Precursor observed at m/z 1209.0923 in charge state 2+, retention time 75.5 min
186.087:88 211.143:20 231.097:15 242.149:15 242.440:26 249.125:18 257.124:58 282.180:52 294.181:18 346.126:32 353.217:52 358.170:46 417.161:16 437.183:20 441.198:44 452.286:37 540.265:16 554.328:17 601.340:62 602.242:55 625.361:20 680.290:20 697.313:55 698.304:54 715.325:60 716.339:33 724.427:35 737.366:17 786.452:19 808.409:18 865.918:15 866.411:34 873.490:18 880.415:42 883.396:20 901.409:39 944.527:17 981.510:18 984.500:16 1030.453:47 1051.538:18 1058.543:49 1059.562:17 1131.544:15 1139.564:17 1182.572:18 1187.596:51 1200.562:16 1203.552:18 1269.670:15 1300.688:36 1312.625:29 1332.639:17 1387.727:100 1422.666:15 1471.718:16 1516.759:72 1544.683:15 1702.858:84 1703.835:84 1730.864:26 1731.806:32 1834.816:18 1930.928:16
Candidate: NAATEDLWESLENASGKPIAAVM (confidence 0.90)
Mods: none
Chemical formula: C104H165N27O37S
Monoisotopic mass: 2416.1580 Da
Explained intensity: 61%
Backbone bonds with an ion: 15 of 22
Source protein: Puromycin-sensitive aminopeptidase (NPEPPS, P55786)
Residues: 472-494
Taxon: Homo sapiens
Precursor neutral mass: 2416.170 Da
Stretches of unproven order: N1-A2, E12-N13, G16-K17, P18-A21, V22-M23
Assignments: 186.087 b2, 211.143 int. PI, 231.097 int. TE, 242.149 int. AAV, 249.125 y2, 257.124 b3, 282.180 int. PIA, 346.126 int. TED, 353.217 int. PIAA, 358.170 b4, 417.161 int. ATED, 452.286 int. PIAAV, 601.340 y6, 602.242 b6, 697.313 b7-H2O, 698.304 b7-NH3, 715.325 b7, 786.452 y8, 873.490 y9, 883.396 b8-H2O, 901.409 b8, 944.527 y10, 1030.453 b9, 1187.596 y12, 1200.562 prec-NH3^2, 1300.688 y13, 1387.727 y14, 1516.759 y15, 1544.683 b14, 1702.858 y16, 1930.928 y18

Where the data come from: The specimen is from Homo sapiens. Experimental condition: strain: HCA2-hTert; material: primary fibroblasts; genotype: ATG5 knockout; treatment: heavy SILAC labeling (13C6 Arg, 13C6 Lys); time: 4 days of labeling; medium: SILAC MEM with 15% dialyzed FBS; setting: confluent quiescent culture; fraction: 4. Fragmentation method: HCD.